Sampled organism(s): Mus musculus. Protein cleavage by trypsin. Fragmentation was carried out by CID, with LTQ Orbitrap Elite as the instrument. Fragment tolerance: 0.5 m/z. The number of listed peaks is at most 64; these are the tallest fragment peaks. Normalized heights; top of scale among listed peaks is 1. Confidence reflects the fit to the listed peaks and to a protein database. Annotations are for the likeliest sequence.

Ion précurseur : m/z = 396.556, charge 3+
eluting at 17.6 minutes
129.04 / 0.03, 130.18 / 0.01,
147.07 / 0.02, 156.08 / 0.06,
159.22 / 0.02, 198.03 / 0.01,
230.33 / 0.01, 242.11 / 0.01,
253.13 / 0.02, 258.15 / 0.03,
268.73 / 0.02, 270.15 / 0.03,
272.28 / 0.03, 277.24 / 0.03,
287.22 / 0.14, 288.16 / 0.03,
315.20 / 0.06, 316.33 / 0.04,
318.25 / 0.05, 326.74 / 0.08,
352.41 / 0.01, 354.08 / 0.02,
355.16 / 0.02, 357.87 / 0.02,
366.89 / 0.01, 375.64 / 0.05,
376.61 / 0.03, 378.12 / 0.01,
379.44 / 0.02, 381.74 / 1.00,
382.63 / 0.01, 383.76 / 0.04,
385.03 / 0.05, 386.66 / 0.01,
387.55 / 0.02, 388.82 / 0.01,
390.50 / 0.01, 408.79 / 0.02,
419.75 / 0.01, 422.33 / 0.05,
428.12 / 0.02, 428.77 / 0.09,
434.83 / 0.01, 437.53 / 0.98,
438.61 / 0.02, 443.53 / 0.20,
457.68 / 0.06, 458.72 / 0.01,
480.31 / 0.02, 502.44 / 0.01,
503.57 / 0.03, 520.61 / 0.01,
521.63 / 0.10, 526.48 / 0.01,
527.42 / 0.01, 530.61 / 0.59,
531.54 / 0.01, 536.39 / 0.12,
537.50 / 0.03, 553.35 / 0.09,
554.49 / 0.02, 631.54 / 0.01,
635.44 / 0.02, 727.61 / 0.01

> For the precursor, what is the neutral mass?
Taking the proton mass 1.00728 off the m/z and then multiplying by 3 gives 1186.646 Da.

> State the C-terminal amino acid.
K, lysine.

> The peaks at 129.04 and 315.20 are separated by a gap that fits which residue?
A difference of 186.16 is observed; it matches tryptophan (W), residue mass 186.08.

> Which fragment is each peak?
408.79 = y7^2+; 437.53 = y8^2+; 530.61 = y9^2+; 129.04 = b1; 315.20 = b2; 287.22 = a2; 521.63 = b9^2+ or y9-H2O^2+; 159.22 = imm(W)

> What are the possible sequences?
(cam)-AWGGKKENLK (very likely)